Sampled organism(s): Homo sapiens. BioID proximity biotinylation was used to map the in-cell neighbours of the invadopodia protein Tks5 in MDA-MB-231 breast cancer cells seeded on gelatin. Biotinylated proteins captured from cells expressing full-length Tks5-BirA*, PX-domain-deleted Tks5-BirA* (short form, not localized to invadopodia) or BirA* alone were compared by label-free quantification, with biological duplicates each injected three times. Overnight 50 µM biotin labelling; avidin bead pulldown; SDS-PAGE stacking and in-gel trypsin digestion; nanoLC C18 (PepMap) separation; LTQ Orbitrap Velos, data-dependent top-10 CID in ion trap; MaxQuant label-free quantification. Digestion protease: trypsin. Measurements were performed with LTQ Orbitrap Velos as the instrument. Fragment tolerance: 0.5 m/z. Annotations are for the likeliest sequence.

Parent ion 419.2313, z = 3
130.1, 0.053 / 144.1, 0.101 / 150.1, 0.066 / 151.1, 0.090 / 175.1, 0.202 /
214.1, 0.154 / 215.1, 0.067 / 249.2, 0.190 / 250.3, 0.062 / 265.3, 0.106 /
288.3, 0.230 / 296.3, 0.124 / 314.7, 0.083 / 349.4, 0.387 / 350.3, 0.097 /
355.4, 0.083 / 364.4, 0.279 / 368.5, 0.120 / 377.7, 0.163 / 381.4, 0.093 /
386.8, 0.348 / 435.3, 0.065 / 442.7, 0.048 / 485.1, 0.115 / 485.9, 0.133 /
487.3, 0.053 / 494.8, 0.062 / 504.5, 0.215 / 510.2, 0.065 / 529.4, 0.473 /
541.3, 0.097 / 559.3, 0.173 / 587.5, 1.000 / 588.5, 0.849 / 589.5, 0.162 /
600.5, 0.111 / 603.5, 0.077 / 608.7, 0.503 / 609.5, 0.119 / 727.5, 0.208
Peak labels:
mz,ion
529.4,y4
349.4,y6++
364.4,b6++
288.3,y2
727.5,b6
175.1,y1
559.3,b4
485.9,y8++
485.1,b8++
600.5,y5
265.3,y4++
541.3,b4-H2O or b9++
355.4,b6-H2O++
130.1,a1
Peptide call: [+42.0106]-DKWSPALQIR, probability 85%; anything else, probability 15%
PTMs: acetylation on the N-terminus; Elemental formula: C57H90N16O16; Calculated monoisotopic mass: 1254.6721 Da; Error: -0.0 ppm; Matched intensity: 35%; Bond coverage: 6 of 9; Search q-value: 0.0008; Observed mass: 1254.672 Da